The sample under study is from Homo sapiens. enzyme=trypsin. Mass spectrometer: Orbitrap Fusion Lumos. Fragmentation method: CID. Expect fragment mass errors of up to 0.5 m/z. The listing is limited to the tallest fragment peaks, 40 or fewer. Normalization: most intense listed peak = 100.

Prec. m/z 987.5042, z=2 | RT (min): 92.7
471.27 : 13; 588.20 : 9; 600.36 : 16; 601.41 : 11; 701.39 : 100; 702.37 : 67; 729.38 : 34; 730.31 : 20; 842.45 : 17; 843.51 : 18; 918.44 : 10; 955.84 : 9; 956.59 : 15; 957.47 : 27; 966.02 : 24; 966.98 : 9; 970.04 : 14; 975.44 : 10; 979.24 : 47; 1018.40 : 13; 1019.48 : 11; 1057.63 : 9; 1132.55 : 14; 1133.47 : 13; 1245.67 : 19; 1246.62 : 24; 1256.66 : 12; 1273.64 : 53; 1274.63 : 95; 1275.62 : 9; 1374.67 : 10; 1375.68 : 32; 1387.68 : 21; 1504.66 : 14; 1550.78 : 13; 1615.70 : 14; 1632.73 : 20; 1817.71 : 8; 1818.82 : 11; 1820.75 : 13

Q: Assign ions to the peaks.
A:
y4: 588.20
y5 +L: 701.39
y8 +TTD: 1018.40
y9 +N: 1132.55
y10 +L: 1245.67
y11 +E: 1374.67
b2 +(tmt)-LQ: 471.27
b3 +E: 600.36
b4 +E: 729.38
b5 +L: 842.45
b6 +N: 956.59
b7 +T: 1057.63
b9 +TD: 1273.64
b9-NH3: 1256.66
b4+i: 730.31

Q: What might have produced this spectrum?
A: (tmt)-LQEELNTTDLYSYR, probability 0.99

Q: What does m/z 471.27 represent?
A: Peak m/z 471.27 -> b2: the first 2 residues (LQ), charge 1+.

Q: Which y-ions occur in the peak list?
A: y4, y5, y8, y9, y10 and y11.